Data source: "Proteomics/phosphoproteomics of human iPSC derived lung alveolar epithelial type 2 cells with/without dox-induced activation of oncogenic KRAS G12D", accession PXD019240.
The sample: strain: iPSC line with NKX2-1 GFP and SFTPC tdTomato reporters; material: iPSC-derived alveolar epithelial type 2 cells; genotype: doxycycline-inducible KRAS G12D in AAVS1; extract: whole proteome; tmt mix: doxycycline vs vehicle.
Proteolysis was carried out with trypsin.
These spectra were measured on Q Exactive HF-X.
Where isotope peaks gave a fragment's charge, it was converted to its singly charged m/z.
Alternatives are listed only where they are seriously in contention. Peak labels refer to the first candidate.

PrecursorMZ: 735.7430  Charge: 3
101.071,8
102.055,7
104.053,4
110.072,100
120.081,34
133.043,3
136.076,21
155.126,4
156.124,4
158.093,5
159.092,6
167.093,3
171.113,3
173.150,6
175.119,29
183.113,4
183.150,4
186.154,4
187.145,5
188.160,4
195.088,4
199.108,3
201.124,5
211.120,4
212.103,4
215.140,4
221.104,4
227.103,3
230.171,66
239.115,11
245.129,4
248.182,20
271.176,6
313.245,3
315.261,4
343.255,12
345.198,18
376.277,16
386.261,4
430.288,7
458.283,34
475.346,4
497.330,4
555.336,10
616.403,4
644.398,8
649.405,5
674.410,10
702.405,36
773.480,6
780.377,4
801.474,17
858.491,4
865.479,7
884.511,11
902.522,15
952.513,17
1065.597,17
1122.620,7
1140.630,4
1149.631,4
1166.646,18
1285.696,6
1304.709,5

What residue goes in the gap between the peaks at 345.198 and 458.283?
A residue mass of 113.084, that of leucine or isoleucine (L/I), matches the observed gap of 113.085.

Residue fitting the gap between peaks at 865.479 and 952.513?
The difference is 87.034, which corresponds to serine (S), residue mass 87.032.

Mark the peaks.
102.055 is imm(E) | 110.072 is imm(H) | 120.081 is imm(F) | 158.093 is y1-NH3 | 175.119 is y1 | 183.113 is internal VT-H2O | 187.145 is internal TL-CO | 201.124 is internal VT | 211.120 is internal TH-CO | 215.140 is internal TL | 221.104 is internal TH-H2O | 230.171 is whole tag | 239.115 is internal TH | 245.129 is internal PF | 271.176 is y2-NH3 | 345.198 is b1 | 430.288 is a2 | 458.283 is b2 | 555.336 is b3 | 649.405 is y5 | 674.410 is a4 | 702.405 is b4 | 773.480 is a5 | 801.474 is b5 | 865.479 is y7 | 884.511 is b6-H2O | 902.522 is b6 | 952.513 is y8 | 1065.597 is y9 | 1122.620 is b8-H2O | 1140.630 is b8 | 1166.646 is y10 | 1285.696 is y11-H2O

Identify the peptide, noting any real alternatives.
{"(+229.16)-DLPFVTHTLSSEFTILR": 0.99}

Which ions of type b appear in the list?
b1, b2, b3, b4, b5, b6 and b8.

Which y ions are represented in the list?
y1, y5, y7, y8, y9 and y10.

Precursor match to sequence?
A theoretical m/z of 735.7421 puts the error at +1.3 ppm.

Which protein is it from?
Cytosolic arginine sensor for mTORC1 subunit 2 (CASTOR2, A6NHX0), residues 131 to 147.